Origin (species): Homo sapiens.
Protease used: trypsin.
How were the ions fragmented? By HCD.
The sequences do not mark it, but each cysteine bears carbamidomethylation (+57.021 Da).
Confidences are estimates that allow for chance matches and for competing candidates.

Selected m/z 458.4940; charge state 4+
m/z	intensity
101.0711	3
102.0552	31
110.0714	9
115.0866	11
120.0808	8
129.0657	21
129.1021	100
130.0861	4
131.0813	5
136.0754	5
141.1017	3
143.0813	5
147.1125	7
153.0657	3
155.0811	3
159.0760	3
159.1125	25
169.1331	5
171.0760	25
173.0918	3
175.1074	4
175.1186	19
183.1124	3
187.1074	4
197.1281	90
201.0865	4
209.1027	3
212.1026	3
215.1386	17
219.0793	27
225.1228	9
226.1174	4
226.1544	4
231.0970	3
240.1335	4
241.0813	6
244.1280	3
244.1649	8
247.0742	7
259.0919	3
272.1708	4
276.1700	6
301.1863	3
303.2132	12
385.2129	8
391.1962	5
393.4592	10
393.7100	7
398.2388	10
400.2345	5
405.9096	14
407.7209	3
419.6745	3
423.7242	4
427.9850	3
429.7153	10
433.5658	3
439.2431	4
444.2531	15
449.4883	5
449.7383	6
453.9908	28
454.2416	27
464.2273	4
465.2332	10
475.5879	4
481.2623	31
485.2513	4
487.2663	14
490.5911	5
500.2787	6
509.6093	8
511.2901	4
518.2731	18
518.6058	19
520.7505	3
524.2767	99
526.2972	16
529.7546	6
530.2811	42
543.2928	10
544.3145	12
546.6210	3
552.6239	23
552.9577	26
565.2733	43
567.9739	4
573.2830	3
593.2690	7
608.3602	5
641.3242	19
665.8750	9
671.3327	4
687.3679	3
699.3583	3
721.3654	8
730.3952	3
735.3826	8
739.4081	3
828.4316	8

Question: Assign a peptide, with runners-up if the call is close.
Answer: EIEEDKLKREEEKR 99%

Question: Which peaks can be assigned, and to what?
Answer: {"y1": 175.12, "y2": 303.21, "y6++": 423.72, "y8++": 544.31, "y9++": 608.36, "y9+++": 405.91, "y10++": 665.88, "y10+++": 444.25, "y11++": 730.40, "y11+++": 487.27, "y12+++": 530.28, "y13+++": 567.97, "y4-H2O": 543.29, "y6-H2O": 828.43, "b2-H2O": 225.12, "a1": 102.06, "a2": 215.14, "precursor-H2O++++": 453.99, "precursor-NH3++++": 454.24}

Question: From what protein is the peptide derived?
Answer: Protein polybromo-1 (PBRM1, Q86U86), residues 913 to 926.

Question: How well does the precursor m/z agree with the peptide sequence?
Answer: Calc. m/z 458.4944, error -0.8 ppm.

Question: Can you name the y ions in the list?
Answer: y1, y2, y6, y8, y9, y10, y11, y12 and y13.

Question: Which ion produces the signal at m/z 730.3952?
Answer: Ion: y11++. m/z: 730.3952. Corresponds to the last 11 residues (EDKLKREEEKR), charge 2+.